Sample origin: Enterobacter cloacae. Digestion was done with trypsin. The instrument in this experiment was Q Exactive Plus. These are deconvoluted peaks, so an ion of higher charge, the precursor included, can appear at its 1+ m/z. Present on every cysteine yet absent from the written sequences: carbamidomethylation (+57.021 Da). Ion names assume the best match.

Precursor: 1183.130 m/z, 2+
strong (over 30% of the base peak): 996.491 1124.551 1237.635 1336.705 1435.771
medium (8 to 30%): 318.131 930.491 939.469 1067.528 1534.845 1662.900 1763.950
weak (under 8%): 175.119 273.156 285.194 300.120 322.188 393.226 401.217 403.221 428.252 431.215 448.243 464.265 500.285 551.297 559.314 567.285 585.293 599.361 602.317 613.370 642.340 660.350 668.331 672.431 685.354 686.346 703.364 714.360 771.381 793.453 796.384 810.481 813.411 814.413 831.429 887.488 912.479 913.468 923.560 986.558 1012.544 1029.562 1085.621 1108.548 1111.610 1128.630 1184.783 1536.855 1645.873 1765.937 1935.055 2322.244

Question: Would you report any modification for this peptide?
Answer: Yes, the peptide bears carbamylation on K5.

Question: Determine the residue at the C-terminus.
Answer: Arginine (R).

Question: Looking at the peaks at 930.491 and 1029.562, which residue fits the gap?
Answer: The gap is 99.071, which matches valine (V), residue mass 99.068.

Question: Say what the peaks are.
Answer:
| m/z | ion |
|---|---|
| 1124.551 | y12 |
| 1435.771 | y15 |
| 1237.635 | y13 |
| 1336.705 | y14 |
| 996.491 | y10 |
| 1763.950 | y18 |
| 1067.528 | y11 |
| 1662.900 | y17 |
| 939.469 | y9 |
| 1534.845 | y16 |
| 930.491 | b8 |
| 318.131 | b3 |
| 913.468 | b8-17 |
| 431.215 | b4 |
| 1029.562 | b9 |
| 300.120 | b3-18 |
| 551.297 | y5 |
| 771.381 | y7 |
| 1128.630 | b10 |
| 602.317 | b5 |
| 175.119 | y1 |
| 1935.055 | y19 |
| 685.354 | b6-18 |
| 813.411 | b7-18 |
| 393.226 | y3 |
| 403.221 | a4 |
| 401.217 | int K[Carbamyl]TQ |
| 585.293 | b5-17 |
| 831.429 | b7 |
| 322.188 | y2 |
| 703.364 | b6 |
| 500.285 | int K[Carbamyl]TQV |
| 285.194 | int IK[Carbamyl] |
| 912.479 | b8-18 |
| 464.265 | y4 |
| 1111.610 | b10-17 |
| 1645.873 | y17-17 |
| 714.360 | y6 |
| 428.252 | int TQVV |
| 273.156 | int K[Carbamyl]T |

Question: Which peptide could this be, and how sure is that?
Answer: STEIK[Carbamyl]TQVVVLGAGPAGYSAAFR
Estimated confidence: highly likely

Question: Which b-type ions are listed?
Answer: b3, b4, b5, b6, b7, b8, b9 and b10.

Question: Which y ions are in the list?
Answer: y1, y2, y3, y4, y5, y6, y7, y9, y10, y11, y12, y13, y14, y15, y16, y17, y18 and y19.

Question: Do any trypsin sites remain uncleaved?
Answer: No missed sites.

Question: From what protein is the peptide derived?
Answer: Dihydrolipoyl dehydrogenase (lpdA, A0A7H8UKG2), residues 2 to 24 (other genes whose proteins hold it: 2).